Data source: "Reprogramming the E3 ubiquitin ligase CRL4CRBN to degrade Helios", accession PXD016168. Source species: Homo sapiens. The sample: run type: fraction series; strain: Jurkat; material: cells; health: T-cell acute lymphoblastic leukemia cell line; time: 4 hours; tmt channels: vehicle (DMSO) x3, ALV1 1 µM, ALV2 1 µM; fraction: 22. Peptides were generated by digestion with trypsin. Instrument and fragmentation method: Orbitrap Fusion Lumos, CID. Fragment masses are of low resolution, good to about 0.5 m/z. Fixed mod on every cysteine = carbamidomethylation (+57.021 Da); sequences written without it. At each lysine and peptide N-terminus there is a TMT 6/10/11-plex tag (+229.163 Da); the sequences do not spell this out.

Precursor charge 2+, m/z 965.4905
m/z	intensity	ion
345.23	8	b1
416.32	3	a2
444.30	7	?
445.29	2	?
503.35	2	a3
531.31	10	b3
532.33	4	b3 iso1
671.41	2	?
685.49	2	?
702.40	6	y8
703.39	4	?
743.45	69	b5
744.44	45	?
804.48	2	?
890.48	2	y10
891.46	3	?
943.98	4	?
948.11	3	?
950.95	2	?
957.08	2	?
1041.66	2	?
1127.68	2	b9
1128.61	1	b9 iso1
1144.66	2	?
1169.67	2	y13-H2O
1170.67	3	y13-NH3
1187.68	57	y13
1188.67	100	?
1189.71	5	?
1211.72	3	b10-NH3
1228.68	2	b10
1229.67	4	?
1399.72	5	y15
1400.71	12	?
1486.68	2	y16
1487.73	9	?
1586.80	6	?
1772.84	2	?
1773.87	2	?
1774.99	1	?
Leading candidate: DVSPDPSLSTPGSAGSAR
Est. probability: 90%
PTMs: only the fixed ones | Theoretical neutral mass: 1928.9642 Da | Intensity explained: 45% | Bond coverage: 7 of 17 | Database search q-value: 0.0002 | Source protein: Trans-acting T-cell-specific transcription factor GATA-3 (GATA3, P23771) | Position in protein: 160-177 | Observed mass: 1928.966 Da